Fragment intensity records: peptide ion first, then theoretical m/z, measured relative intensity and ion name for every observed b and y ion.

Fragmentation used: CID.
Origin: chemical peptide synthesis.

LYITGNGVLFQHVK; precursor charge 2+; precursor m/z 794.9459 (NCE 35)
771.451:100 "y6"
656.872:95 "y12++"
1098.605:93 "y10"
1199.653:93 "y11"
658.367:58 "y5"
927.541:51 "y8"
600.330:49 "y11++"
1041.584:42 "y9"
1312.737:30 "y12"
511.299:26 "y4"
1442.779:24 "b13"
277.155:22 "b2"
1343.711:20 "b12"
870.520:18 "y7"
738.404:18 "y13++"
383.240:15 "y3"
719.372:14 "b7"
491.286:12 "b4"
1206.652:11 "b11"
721.893:11 "b13++"
548.308:11 "b5"
1078.593:11 "b10"
931.525:10 "b9"
662.351:10 "b6"
818.441:10 "b8"
390.239:10 "b3"
549.806:9 "y10++"
521.296:4 "y9++"
464.274:4 "y8++"
672.359:4 "b12++"
246.181:3 "y2"
1475.801:1 "y13"

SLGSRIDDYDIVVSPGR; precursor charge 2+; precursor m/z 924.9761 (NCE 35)
844.416:100 "b8"
1005.536:82 "y9"
727.446:74 "y7"
1122.506:62 "b10"
729.389:44 "b7"
1120.563:40 "y10"
1235.590:13 "y11"
1433.727:12 "b13"
881.460:12 "y16++"
614.362:9 "y6"
416.225:9 "y4"
1348.674:7 "y12"
1334.659:7 "b12"
1007.479:6 "b9"
1520.759:6 "b14"
515.294:5 "y5"
501.278:5 "b5"
842.473:4 "y8"
824.918:4 "y15++"
837.920:4 "b16++"
1674.833:3 "b16"
796.407:3 "y14++"
329.193:2 "y3"
717.367:2 "b13++"
561.757:2 "b10++"
809.410:1 "b15++"
618.299:1 "y11++"
752.891:1 "y13++"
345.177:1 "b4"
1648.829:1 "y15"
1504.775:1 "y13"
503.272:1 "y9++"
1591.807:1 "y14"
504.243:1 "b9++"

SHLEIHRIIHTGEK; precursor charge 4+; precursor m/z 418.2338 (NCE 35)
482.612:100 "y12+++"
508.607:67 "b13+++"
225.098:47 "b2"
401.903:31 "y10+++"
434.225:18 "y4"
467.225:13 "b4"
338.182:11 "b3"
545.809:10 "y9++"
618.852:10 "b10++"
602.352:7 "y10++"
333.177:7 "y3"
412.904:6 "b10+++"
666.873:6 "y11++"
550.322:5 "b9++"
444.918:5 "y11+++"
147.113:5 "y1"
465.593:5 "b12+++"
367.217:4 "b9+++"
528.299:4 "y13+++"
217.616:3 "y4++"
446.586:3 "b11+++"
399.229:3 "y7++"
437.238:3 "b7++"
359.188:2 "b6++"
571.283:2 "y5"
286.145:2 "y5++"
329.523:2 "b8+++"
493.780:2 "b8++"
580.309:2 "b5"
167.092:2 "y3++"
364.209:2 "y9+++"
276.155:1 "y2"
291.828:1 "b7+++"
342.687:1 "y6++"
684.367:1 "y6"
762.408:1 "b13++"
191.099:1 "y5+++"
873.469:1 "b7"
797.452:1 "y7"
986.553:1 "b8"
1099.637:1 "b9"
318.522:1 "y8+++"
138.581:1 "y2++"
234.116:1 "b4++"
266.489:1 "y7+++"

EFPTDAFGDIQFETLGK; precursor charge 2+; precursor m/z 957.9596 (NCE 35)
819.904:100 "y15++"
1107.568:26 "y10"
1254.636:19 "y11"
822.436:8 "y7"
1325.674:7 "y12"
694.377:7 "y6"
808.351:6 "b7"
935.520:6 "y8"
1050.547:5 "y9"
661.283:4 "b6"
418.266:4 "y4"
1440.701:3 "y13"
1221.542:3 "b11"
1093.484:3 "b10"
547.309:2 "y5"
554.288:2 "y10++"
1497.653:2 "b13"
1638.801:2 "y15"
1711.785:2 "b15"
865.373:1 "b8"
1368.611:1 "b12"
590.246:1 "b5"
1541.748:1 "y14"
980.400:1 "b9"
317.218:1 "y3"
1598.701:1 "b14"
893.438:1 "y16++"
1768.807:1 "b16"
475.219:1 "b4"
771.378:1 "y14++"
627.822:1 "y11++"
374.171:1 "b3"
663.340:1 "y12++"
720.854:1 "y13++"
277.118:1 "b2"
468.263:1 "y8++"

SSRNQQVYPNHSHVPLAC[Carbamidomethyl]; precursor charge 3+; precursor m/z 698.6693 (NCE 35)
817.893:100 "b14++"
958.480:47 "b17++"
922.961:32 "b16++"
460.222:28 "y4"
768.359:18 "b13++"
566.272:16 "y10++"
656.313:9 "b11++"
800.401:9 "b7"
963.464:7 "b8"
482.236:6 "b8++"
250.086:6 "y2"
1131.536:6 "y10"
866.419:5 "b15++"
647.803:5 "y11++"
559.291:4 "y5"
573.274:4 "b5"
351.170:3 "b6++"
517.745:3 "y9++"
783.382:2 "y7"
392.195:2 "y7++"
331.172:2 "b3"
960.468:2 "y16++"
445.215:2 "b4"
882.418:2 "y15++"
761.367:2 "y13++"
920.441:1 "y8"
1034.484:1 "y9"
1174.560:1 "b10"
363.170:1 "y3"
223.111:1 "b4++"
287.141:1 "b5++"
1294.600:1 "y11"
1311.619:1 "b11"
825.396:1 "y14++"
1060.517:1 "b9"
1398.651:1 "b12"
701.333:1 "b6"

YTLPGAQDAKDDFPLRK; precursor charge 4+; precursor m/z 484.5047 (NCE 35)
330.713:100 "y5++"
265.118:44 "b2"
638.296:43 "b12++"
779.405:21 "y14++"
388.227:15 "y6++"
545.306:15 "y9++"
513.351:14 "y4"
730.878:13 "y13++"
731.372:13 "b7"
602.820:11 "y10++"
603.314:11 "b6"
257.179:8 "y4++"
363.873:7 "y9+++"
580.783:7 "b11++"
416.298:5 "y3"
378.202:5 "b3"
468.581:4 "y12+++"
532.277:4 "b5"
666.849:3 "y11++"
660.419:3 "y5"
147.113:2 "y1"
711.830:2 "b13++"
444.902:2 "y11+++"
846.399:2 "b8"
523.269:1 "b10++"
303.214:1 "y2"
596.969:1 "b16+++"
702.367:1 "y12++"
340.194:1 "y8+++"
402.216:1 "y10+++"
775.446:1 "y6"
917.436:1 "b9"
1045.531:1 "b10"
890.473:1 "y7"
259.154:1 "y6+++"
487.588:1 "y13+++"
152.111:1 "y2++"
835.947:1 "y15++"
1204.632:1 "y10"
760.357:1 "b14++"

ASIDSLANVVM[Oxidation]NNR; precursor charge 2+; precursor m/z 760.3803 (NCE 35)
649.309:100 "y5"
550.240:72 "y4"
862.420:68 "y7"
933.457:65 "y8"
871.452:41 "b9"
970.520:28 "b10"
403.205:25 "y3"
748.377:22 "y6"
1117.556:19 "b11"
658.341:16 "b7"
1133.573:14 "y10"
1046.541:11 "y9"
1231.599:11 "b12"
587.304:10 "b6"
681.346:9 "y12++"
1345.642:8 "b13"
289.162:6 "y2"
387.187:6 "b4"
1248.600:6 "y11"
624.804:4 "y11++"
772.384:4 "b8"
474.219:3 "b5"
567.290:2 "y10++"
272.160:1 "b3"
467.232:1 "y8++"
1361.684:1 "y12"